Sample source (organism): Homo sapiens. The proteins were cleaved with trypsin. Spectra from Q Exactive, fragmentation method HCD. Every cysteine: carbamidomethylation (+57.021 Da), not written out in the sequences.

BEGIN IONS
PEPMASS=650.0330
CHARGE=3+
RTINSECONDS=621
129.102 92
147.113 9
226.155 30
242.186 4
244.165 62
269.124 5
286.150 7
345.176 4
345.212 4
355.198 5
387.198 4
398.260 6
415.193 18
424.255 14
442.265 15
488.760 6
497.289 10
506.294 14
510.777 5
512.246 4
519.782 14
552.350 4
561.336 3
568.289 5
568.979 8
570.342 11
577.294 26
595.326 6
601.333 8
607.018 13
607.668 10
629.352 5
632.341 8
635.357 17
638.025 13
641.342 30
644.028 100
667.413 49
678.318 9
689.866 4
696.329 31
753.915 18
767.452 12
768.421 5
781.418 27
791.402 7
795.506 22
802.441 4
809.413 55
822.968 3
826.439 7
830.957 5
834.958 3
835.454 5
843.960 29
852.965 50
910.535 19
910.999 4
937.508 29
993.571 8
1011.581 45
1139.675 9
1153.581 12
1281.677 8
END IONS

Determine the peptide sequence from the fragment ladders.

Precursor m/z 650.0330 at 3+ works out to 1947.077 Da neutral mass.

The y series goes from the C-terminus, and its starting value is water plus a proton (19.018):
y1 147.113: +128.095 = K
y2 244.165: +97.052 = P
y3 345.212: +101.047 = T
y4 442.265: +97.053 = P
y6 667.413: +225.148 = perhaps K + P (order unknown)
y7 795.506: +128.093 = K
y8 910.535: +115.029 = D
y9 1011.581: +101.046 = T
y10 1139.675: +128.094 = K
Subtract the last y ion from the whole peptide (MH+): 808.41 = unidentified residues

Stepping through the b ions from the N-terminus, beginning from a proton (1.007):
b2 286.150: +285.143 = perhaps E + R, or V + W (order unknown)
b3 415.193: +129.043 = E
b4 512.246: +97.053 = P
b6 696.329: +184.083 = perhaps P + S (order unknown)
b7 809.413: +113.084 = L/I
b8 937.508: +128.095 = K
b10 1153.581: +216.073 = perhaps D + T, or E + S (order unknown)
b11 1281.677: +128.096 = K

These steps get as far as [285.143 Da]EP[184.083 Da]LKTDK[225.148 Da]PTPK, leaving the gaps open. L = Leu or Ile.

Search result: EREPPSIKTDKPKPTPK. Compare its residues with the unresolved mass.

Gap 285.143 -> ER (285.144)
Gap 184.083 -> PS (184.085)
Gap 225.148 -> PK (225.148)
Its calculated mass is 1947.079 Da, and the precursor gives 1947.077.

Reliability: 0.99
Assignments: 147.113 -> y1, 244.165 -> y2, 345.212 -> y3, 442.265 -> y4, 667.413 -> y6, 795.506 -> y7, 398.260 -> y7^2, 910.535 -> y8, 1011.581 -> y9, 506.294 -> y9^2, 1139.675 -> y10, 570.342 -> y10^2, 767.452 -> y14^2, 607.018 -> y16^3, 286.150 -> b2, 415.193 -> b3, 512.246 -> b4, 696.329 -> b6, 809.413 -> b7, 937.508 -> b8, 519.782 -> b9^2, 1153.581 -> b10, 577.294 -> b10^2, 1281.677 -> b11, 641.342 -> b11^2, 689.866 -> b12^2, 753.915 -> b13^2, 802.441 -> b14^2, 852.965 -> b15^2, 129.102 -> y1-18, 226.155 -> y2-18, 424.255 -> y4-18, 552.350 -> y5-18, 993.571 -> y9-18, 497.289 -> y9-18^2, 561.336 -> y10-18^2, 822.968 -> y15-18^2, 269.124 -> b2-17, 678.318 -> b6-18, 791.402 -> b7-18, 510.777 -> b9-18^2, 568.289 -> b10-18^2, 632.341 -> b11-18^2, 843.960 -> b15-18^2, 387.198 -> a3, 781.418 -> a7, 644.028 -> precursor-18^3, 242.186 -> int IK, 345.176 -> int KTD